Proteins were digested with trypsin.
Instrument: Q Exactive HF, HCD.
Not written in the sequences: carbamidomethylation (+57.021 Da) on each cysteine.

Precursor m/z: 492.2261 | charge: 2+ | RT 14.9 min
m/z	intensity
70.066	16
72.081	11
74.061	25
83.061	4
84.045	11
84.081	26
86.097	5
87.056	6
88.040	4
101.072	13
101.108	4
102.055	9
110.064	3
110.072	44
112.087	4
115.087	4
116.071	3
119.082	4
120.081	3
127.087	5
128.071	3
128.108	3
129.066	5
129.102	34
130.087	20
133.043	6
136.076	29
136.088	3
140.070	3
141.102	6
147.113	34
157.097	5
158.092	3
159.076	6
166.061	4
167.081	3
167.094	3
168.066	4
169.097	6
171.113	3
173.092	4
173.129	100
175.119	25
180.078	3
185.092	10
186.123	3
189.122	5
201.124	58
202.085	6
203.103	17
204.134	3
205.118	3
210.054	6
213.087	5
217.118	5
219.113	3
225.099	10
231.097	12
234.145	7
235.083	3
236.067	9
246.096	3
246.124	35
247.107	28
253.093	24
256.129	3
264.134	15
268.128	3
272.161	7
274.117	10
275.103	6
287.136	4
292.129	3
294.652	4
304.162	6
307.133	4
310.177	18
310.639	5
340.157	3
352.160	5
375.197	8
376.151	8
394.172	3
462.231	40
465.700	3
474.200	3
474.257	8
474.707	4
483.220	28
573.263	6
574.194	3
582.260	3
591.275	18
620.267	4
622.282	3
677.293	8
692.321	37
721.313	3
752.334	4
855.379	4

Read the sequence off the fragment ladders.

Precursor m/z 492.2261, charge 2+, neutral mass 982.438 Da.

y series, C-terminal end first, starting from the mass of water plus a proton (19.018):
y1 175.119: +156.101 = R
y2 304.162: +129.043 = E
y3 375.197: +71.035 = A
y4 462.231: +87.034 = S
y5 591.275: +129.044 = E
y6 692.321: +101.046 = T
y7 855.379: +163.058 = Y
From the last y ion up to MH+: 128.07 = Q

The peptide in the match is QYTESAER, at 982.436 Da by calculation.

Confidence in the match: confident, 99%
Annotation:
m/z 74.061: immonium T
m/z 84.045: immonium E-18
m/z 101.072: a(1)
m/z 102.055: immonium E
m/z 112.087: immonium R-17
m/z 136.076: immonium Y
m/z 158.092: y(1)-17
m/z 175.119: y(1)
m/z 264.134: a(2)
m/z 274.117: b(2)-18
m/z 275.103: b(2)-17
m/z 287.136: y(2)-17
m/z 292.129: b(2)
m/z 304.162: y(2)
m/z 375.197: y(3)
m/z 376.151: b(3)-17
m/z 462.231: y(4)
m/z 483.220: precursor-18^2
m/z 573.263: y(5)-18
m/z 591.275: y(5)
m/z 692.321: y(6)
m/z 855.379: y(7)